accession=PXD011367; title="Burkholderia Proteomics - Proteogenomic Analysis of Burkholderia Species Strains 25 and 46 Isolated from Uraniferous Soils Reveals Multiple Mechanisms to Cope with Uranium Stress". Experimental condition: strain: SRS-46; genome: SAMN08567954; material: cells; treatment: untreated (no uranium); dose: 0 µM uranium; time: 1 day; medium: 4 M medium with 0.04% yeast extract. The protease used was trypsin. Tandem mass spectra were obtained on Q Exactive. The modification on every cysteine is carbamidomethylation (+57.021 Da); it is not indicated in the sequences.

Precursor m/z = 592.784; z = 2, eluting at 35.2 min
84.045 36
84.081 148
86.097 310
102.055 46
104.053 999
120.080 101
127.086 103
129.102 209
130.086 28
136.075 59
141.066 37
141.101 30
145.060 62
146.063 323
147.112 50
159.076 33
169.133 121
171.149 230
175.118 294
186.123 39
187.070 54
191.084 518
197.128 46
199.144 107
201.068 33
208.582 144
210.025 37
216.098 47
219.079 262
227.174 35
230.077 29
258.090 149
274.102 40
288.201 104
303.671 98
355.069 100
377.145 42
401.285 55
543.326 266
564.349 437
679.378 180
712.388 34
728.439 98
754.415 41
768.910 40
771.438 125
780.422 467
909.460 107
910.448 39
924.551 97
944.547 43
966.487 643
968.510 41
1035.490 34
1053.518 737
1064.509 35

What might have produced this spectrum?
MSGETDYLLR - 99%

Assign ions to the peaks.
84.045 -> E-H2O immonium; 86.097 -> L/I immonium; 102.055 -> E immonium; 104.053 -> M immonium; 136.075 -> Y immonium; 145.060 -> internal SG; 159.076 -> internal GE-CO; 175.118 -> y_1; 187.070 -> internal GE; 191.084 -> a_2; 201.068 -> b_2-H2O; 219.079 -> b_2; 227.174 -> internal LL; 258.090 -> b_3-H2O; 274.102 -> internal SGE; 288.201 -> y_2; 401.285 -> y_3; 564.349 -> y_4; 679.378 -> y_5; 780.422 -> y_6; 909.460 -> y_7; 966.487 -> y_8; 1053.518 -> y_9

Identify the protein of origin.
Transcriptional regulator (VL15_34600, A0A0J5W7J1, Burkholderia cepacia), residues 98 to 107; number of other genes with the same peptide: 7.

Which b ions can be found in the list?
b2.

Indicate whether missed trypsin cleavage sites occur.
The peptide contains none.

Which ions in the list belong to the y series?
y1, y2, y3, y4, y5, y6, y7, y8 and y9.